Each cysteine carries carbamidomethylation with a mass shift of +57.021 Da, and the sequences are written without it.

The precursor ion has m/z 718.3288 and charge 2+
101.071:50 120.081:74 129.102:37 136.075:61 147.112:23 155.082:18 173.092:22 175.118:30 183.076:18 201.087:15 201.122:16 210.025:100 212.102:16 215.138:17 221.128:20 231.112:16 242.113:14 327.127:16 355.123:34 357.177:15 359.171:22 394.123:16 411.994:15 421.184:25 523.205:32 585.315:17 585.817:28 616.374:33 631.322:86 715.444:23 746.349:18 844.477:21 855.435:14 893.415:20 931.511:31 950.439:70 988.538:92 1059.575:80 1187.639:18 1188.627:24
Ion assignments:
m/z 147.11: y1
m/z 421.18: y4
m/z 631.32: y6
m/z 746.35: y7
m/z 893.42: y8
m/z 950.44: y9
m/z 201.09: b2
m/z 129.10: y1-H2O
m/z 183.08: b2-H2O
m/z 355.12: b4-H2O
m/z 173.09: a2
m/z 357.18: int(AGDL)
m/z 120.08: imm F
Matches:
#1 EAGDLGFDPLGCGK (almost certain, 99%)
Mods: only the fixed ones; Monoisotopic mass: 1434.6449 Da; Error: -1.3 ppm; Backbone bonds with an ion: 7 of 13

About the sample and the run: Recorded for this sample: organism: bacterioplankton community (unclassified bacteria); material: seawater, 0.2-3 µm filter fraction (free-living bacteria); setting: coastal North Sea, 1 m depth, spring phytoplankton bloom; time: sampling day 7; time of day: 9 pm (late); fraction: gel slice 19. The proteins underwent trypsin digestion. MS2 spectra: HCD, acquired on Q Exactive.